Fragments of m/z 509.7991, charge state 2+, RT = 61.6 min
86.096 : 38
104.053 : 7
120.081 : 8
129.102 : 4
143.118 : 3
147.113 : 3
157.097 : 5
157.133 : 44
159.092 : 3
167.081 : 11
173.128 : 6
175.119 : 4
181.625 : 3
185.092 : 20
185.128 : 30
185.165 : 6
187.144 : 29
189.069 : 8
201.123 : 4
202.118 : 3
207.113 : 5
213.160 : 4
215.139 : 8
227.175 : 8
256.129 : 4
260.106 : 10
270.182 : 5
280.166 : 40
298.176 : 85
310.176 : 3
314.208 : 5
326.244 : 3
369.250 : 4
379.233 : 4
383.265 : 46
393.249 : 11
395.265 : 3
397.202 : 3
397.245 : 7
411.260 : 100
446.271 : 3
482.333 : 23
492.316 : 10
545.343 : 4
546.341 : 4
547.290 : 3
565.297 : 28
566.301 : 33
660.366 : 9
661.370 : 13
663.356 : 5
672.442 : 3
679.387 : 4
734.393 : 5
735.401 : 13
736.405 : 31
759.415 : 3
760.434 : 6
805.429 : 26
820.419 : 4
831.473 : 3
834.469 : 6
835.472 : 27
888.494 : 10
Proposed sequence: ALVGLPASYK 85%
Modifications: none | Elemental formula: C48H79N11O13 | Calculated monoisotopic mass: 1017.5859 Da | Precursor error: -2.2 ppm | Share of listed intensity explained: 27% | Cleavages seen: 5 of 9 | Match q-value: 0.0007 | Neutral mass: 1017.584 Da | Order not fixed by the main ion series: A1-L2, G4-L5, P6-S8
Ion assignments:
ion	m/z
imm(L/I)	86.096
y1-H2O	129.102
y1	147.113
a2	157.133
b2	185.128
PAS internal	256.129
LVG internal	270.182
y2	310.176
LVGL internal	383.265
y5-H2O	547.290
y5	565.297
y6-H2O	660.366
y7	735.401
y8	834.469

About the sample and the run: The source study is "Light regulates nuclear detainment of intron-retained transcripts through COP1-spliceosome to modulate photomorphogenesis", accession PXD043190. This one is from Arabidopsis thaliana. Proteins were cut into peptides with trypsin. The instrument in this experiment was Orbitrap Fusion; ions were fragmented by HCD.